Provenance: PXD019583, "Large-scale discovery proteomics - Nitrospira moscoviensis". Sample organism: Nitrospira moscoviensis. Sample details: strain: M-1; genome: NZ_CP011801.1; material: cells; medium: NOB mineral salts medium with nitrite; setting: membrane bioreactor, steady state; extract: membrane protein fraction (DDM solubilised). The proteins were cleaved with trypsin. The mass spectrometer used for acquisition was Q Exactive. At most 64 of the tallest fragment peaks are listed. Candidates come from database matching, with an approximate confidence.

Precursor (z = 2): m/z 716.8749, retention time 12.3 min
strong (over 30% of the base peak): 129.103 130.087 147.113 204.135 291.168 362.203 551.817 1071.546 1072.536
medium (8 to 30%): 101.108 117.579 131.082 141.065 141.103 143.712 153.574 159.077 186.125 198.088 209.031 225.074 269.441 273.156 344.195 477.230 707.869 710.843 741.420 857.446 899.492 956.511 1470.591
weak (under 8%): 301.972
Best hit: ASGN(deam)GTIRVVDASGK (prob. 0.98)
PTMs: deamidation on N4
Elemental formula: C58H101N19O23
Monoisotopic mass: 1431.7318 Da
Mass error: +2.4 ppm
Matched intensity: 80%
Protein: Isocitrate dehydrogenase [NADP] (idh, A0A0K2G8E9)
Location: 430-444
Neutral mass: 1431.735 Da
Order taken from the database: A1-S2, G3-N4, G5-V9
Peaks accounted for: y1-H2O+ 129.103 | y2+ 204.135 | y4+ 362.203 | y1+ 147.113 | y3+ 291.168 | b11+ 1071.546 | y11++ 551.817 | y1-NH3+ 130.087 | y2-H2O+ 186.125 | y5+ 477.230 | a2+ 131.082 | precursor-H2O++ 707.869 | b2+ 159.077 | b3-H2O+ 198.088 | y4-H2O+ 344.195 | b10+ 956.511 | imm. K 101.108 | b9+ 857.446 | y3-H2O+ 273.156 | b2-H2O+ 141.065